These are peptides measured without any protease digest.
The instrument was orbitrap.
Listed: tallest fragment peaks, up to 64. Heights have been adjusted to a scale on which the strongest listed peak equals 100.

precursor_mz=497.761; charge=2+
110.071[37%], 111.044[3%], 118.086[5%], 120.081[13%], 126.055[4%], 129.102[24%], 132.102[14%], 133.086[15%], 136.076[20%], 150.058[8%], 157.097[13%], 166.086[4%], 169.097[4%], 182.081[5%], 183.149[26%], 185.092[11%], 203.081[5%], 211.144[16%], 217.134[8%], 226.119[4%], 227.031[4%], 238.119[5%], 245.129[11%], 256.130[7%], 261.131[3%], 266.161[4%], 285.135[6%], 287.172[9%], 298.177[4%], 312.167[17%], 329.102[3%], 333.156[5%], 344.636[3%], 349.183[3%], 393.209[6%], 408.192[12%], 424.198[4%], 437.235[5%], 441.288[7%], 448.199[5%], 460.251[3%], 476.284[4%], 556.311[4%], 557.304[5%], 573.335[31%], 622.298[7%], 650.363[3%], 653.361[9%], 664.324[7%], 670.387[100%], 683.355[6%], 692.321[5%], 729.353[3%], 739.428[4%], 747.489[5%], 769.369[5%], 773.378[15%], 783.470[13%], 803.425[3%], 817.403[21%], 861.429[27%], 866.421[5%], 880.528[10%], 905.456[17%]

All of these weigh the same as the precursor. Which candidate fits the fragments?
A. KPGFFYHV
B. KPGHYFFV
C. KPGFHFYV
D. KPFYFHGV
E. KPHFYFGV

Final answer: D, KPFYFHGV.

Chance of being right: 0.99
Ions assigned: imm. H at 110.071, imm. Y at 136.076, y3 at 312.167, imm. F at 120.081, y2-H2O at 157.097, y5 at 622.298, b5 at 683.355, y7 at 866.421, y6 at 769.369, y1 at 118.086